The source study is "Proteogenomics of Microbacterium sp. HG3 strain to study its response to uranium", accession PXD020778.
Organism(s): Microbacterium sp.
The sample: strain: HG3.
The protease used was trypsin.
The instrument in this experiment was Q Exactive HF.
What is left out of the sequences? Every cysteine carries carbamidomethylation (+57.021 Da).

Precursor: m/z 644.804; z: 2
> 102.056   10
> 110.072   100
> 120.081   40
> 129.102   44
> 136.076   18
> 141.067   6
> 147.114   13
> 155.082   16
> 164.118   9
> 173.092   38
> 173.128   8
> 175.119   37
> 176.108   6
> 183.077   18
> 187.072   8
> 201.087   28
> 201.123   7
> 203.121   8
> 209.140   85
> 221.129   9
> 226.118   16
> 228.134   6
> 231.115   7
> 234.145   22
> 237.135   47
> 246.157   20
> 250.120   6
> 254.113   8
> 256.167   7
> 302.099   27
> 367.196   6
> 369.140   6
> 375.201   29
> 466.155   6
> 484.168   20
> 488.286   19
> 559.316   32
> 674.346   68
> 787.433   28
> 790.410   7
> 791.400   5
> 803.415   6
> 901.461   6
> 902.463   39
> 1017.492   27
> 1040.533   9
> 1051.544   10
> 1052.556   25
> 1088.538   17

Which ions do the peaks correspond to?
175.119 [y1], 246.157 [y2], 375.201 [y3], 488.286 [y4], 559.316 [y5], 674.346 [y6], 787.433 [y7], 902.463 [y8], 1017.492 [y9], 1088.538 [y10], 201.087 [b2], 183.077 [b2-H2O], 254.113 [b3-H2O], 369.140 [b4-H2O], 484.168 [b5-H2O], 102.056 [a1], 173.092 [a2], 187.072 [internal AD], 302.099 [internal ADD]

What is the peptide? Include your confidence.
EAADDIDAIEAR, 99%

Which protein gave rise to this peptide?
Cation diffusion facilitator family transporter (NMQ05_03605, A0ACD4B7Z8, Microbacterium maritypicum), residues 275 to 286; number of other genes with the same peptide: 1.

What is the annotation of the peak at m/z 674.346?
That's y6 at m/z 674.346, in other words the last 6 residues (DAIEAR), charge 1+.